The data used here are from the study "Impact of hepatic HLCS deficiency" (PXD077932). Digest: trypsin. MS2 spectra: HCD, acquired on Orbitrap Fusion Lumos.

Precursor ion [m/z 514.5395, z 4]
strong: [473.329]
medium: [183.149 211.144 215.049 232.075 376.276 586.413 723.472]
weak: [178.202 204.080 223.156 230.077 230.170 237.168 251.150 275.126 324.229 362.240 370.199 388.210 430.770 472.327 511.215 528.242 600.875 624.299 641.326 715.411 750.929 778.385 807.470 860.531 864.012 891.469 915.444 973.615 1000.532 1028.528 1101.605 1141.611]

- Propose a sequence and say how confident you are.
  AC(+57.02)PLLANDNILHHLPK(+229.16) (99%)

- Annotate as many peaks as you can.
  376.276,y1 +K(+229.16)
473.329,y2 +P
237.168,y2++
586.413,y3 +L
723.472,y4 +H
362.240,y4++
860.531,y5 +H
430.770,y5++
973.615,y6 +L
600.875,y8++ +NI
715.411,y10++ +ND
750.929,y11++ +A
807.470,y12++ +L
864.012,y13++ +L
232.075,b2 +AC(+57.02)
204.080,a2
183.149,int(PL-CO)
211.144,int(PL)
223.156,int(LH-CO)
230.077,int(ND)
251.150,int(LH)
275.126,int(HH)
324.229,int(PLL)
388.210,int(LHH)
230.170,cleaved tag